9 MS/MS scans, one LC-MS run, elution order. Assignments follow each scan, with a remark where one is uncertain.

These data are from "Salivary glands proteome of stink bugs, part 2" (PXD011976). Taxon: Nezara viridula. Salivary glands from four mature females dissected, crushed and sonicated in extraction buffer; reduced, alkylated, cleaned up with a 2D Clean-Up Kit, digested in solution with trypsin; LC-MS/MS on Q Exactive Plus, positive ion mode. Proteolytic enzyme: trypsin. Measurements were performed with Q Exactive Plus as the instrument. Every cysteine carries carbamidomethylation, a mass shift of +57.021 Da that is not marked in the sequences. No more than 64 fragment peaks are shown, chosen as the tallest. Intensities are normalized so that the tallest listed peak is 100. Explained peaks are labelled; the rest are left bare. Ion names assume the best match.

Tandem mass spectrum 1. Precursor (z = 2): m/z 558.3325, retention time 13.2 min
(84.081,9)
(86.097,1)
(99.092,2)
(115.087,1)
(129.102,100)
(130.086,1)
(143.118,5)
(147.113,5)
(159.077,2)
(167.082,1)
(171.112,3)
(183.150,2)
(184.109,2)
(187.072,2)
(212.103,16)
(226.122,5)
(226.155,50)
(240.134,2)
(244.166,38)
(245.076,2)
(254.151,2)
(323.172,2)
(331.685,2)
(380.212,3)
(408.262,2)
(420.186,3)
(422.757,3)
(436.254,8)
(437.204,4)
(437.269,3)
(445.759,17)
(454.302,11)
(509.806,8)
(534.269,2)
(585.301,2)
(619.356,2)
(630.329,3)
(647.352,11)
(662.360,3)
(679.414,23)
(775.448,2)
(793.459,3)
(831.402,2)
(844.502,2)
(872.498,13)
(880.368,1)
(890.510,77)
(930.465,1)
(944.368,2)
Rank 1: not identified
Neutral mass: 1114.650 Da

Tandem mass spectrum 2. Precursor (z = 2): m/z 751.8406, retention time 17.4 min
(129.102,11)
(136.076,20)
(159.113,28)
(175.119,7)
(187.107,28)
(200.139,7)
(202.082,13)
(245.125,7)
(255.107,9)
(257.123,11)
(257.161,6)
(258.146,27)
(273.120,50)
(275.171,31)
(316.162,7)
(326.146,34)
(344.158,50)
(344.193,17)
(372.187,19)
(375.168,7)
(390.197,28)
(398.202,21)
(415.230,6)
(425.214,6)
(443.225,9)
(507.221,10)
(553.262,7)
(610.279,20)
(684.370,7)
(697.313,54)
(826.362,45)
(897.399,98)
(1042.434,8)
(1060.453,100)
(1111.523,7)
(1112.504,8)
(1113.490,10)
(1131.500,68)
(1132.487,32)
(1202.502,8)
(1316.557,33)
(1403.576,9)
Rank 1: unassigned
Neutral mass: 1501.667 Da

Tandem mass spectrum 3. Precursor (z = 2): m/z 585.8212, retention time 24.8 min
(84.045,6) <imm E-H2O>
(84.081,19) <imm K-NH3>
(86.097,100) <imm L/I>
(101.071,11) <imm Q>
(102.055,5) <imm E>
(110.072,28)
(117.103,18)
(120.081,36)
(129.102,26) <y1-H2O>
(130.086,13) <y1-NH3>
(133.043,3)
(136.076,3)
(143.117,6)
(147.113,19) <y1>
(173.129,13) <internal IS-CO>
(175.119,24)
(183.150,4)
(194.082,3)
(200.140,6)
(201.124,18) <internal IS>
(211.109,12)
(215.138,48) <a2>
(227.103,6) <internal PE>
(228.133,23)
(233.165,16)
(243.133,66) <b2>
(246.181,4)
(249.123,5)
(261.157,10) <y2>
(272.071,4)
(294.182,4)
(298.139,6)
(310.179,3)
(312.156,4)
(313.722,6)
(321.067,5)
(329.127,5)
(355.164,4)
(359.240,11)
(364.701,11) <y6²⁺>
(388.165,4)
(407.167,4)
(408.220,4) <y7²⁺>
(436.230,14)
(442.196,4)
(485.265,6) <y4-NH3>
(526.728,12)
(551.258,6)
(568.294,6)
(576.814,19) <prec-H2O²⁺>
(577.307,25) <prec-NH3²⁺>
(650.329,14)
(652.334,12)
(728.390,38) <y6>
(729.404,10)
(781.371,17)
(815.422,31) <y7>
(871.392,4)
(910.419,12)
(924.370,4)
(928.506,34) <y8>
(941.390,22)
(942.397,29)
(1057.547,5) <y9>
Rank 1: IEISPEQINK
Est. probability: 0.90
Theoretical neutral mass: 1169.6292 Da | Neutral mass: 1169.628 Da | Residues whose order the peaks leave open: P5-I8
Probably mixed in: VQCMVDNFR (2+), giving 175.119 = y1; 228.133 = b2; 388.165 = b3; 436.230 = y3; 551.258 = y4; 941.390 = y7

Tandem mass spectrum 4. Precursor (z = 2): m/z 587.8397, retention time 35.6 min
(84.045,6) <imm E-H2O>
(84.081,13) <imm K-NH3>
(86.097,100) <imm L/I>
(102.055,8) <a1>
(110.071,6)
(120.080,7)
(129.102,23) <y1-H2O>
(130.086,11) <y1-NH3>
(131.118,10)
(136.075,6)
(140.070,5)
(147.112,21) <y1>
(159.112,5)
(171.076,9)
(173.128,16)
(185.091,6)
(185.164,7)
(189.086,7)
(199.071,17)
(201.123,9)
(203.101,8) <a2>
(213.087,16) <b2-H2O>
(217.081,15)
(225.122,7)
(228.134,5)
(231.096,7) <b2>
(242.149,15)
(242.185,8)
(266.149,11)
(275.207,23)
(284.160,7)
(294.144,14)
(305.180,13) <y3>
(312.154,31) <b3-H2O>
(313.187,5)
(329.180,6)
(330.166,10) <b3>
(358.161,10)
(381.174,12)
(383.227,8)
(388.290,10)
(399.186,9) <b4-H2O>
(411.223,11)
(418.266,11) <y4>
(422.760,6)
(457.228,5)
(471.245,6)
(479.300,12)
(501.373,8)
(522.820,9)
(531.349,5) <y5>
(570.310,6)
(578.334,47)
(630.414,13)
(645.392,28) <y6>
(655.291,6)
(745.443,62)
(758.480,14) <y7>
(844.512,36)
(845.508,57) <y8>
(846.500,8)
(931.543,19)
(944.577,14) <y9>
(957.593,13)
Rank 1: ETVSINLLGTK
Est. probability: 0.99
Theoretical neutral mass: 1173.6605 Da | Neutral mass: 1173.665 Da | Residues whose order the peaks leave open: E1-T2, G9-T10
Probably mixed in: ESLVDEIIKK (2+), giving 217.081 = b2; 275.207 = y2; 388.290 = y3; 501.373 = y4; 630.414 = y5; 745.443 = y6; 844.512 = y7; 957.593 = y8

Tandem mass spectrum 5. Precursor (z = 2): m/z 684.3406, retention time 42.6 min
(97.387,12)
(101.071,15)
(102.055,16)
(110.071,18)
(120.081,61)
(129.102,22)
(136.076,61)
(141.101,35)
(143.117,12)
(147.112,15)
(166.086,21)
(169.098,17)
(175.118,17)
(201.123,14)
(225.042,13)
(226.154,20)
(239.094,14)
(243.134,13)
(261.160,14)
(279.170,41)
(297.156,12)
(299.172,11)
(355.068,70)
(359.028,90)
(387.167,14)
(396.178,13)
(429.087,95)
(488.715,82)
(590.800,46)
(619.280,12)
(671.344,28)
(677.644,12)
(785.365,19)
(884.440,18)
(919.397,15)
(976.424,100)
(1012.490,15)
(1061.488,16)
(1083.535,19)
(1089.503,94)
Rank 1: unknown
Neutral mass: 1366.667 Da

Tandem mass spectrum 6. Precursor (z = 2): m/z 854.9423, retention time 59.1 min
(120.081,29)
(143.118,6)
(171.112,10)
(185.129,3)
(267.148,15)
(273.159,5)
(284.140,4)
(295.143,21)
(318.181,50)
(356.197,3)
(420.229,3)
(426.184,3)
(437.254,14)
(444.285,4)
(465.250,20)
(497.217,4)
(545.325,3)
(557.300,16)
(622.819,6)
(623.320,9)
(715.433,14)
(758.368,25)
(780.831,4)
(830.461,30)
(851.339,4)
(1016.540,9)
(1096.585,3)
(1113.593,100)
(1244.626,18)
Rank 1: no reliable match
Neutral mass: 1707.870 Da

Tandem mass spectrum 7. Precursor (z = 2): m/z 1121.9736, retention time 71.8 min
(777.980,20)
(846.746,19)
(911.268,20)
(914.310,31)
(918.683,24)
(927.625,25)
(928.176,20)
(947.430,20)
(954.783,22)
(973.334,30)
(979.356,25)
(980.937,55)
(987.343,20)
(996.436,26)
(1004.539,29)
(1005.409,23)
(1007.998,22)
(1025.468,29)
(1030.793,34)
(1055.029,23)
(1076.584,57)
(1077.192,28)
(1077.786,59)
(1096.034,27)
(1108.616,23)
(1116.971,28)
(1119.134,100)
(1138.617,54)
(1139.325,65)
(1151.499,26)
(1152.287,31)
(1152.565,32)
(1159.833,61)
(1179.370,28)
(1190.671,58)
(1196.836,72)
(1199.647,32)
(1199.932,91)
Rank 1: not identified
Neutral mass: 2241.933 Da

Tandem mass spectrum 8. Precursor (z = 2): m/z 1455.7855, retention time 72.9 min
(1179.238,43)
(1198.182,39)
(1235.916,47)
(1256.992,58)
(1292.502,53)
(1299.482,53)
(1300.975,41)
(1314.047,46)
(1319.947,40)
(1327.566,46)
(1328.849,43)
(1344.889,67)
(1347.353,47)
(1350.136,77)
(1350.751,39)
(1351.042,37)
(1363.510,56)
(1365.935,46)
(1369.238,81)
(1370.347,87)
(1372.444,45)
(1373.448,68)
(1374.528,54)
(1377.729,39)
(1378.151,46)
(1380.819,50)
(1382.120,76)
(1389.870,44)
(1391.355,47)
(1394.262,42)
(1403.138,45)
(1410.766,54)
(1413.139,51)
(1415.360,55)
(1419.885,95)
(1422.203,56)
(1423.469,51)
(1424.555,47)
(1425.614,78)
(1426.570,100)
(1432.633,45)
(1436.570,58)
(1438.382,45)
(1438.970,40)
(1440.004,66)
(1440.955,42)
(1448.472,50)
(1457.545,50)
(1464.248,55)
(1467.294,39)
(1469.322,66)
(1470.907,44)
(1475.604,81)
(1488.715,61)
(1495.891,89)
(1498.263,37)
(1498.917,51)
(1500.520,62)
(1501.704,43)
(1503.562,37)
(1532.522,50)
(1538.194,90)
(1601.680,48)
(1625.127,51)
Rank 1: unknown
Neutral mass: 2909.556 Da

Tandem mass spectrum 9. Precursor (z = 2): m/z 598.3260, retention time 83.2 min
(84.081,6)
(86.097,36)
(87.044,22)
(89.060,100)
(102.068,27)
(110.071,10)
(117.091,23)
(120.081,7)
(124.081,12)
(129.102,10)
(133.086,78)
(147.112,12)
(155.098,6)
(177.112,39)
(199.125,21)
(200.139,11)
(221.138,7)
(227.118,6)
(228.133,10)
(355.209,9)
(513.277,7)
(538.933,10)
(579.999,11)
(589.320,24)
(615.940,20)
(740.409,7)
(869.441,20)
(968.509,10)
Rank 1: unassigned
Neutral mass: 1194.637 Da